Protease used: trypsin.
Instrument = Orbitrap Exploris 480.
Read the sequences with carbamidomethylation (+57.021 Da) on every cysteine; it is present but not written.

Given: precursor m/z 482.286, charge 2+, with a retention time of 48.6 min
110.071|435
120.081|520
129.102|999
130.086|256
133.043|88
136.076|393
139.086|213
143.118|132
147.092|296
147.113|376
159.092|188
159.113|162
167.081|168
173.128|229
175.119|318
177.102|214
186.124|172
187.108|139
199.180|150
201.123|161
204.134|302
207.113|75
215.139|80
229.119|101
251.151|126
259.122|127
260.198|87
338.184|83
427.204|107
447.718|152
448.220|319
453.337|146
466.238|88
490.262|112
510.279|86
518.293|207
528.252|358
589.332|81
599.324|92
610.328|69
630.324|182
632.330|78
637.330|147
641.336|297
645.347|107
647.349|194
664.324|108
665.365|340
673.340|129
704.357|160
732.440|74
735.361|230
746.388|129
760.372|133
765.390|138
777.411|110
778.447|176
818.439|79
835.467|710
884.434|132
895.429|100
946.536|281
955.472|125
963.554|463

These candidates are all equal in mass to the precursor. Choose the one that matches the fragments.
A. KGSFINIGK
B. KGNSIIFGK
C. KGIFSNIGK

Option C, KGIFSNIGK. Per candidate, the matched b and y ions number 6 for A, 5 for B and 8 for C.

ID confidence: high
Identified fragments: 120.081 imm(F), 129.102 y1-H2O, 130.086 y1-NH3, 147.113 y1, 186.124 b2, 187.108 y2-NH3, 204.134 y2, 518.293 y5, 630.324 b6-NH3, 647.349 b6, 665.365 y6, 778.447 y7, 818.439 y8-NH3, 835.467 y8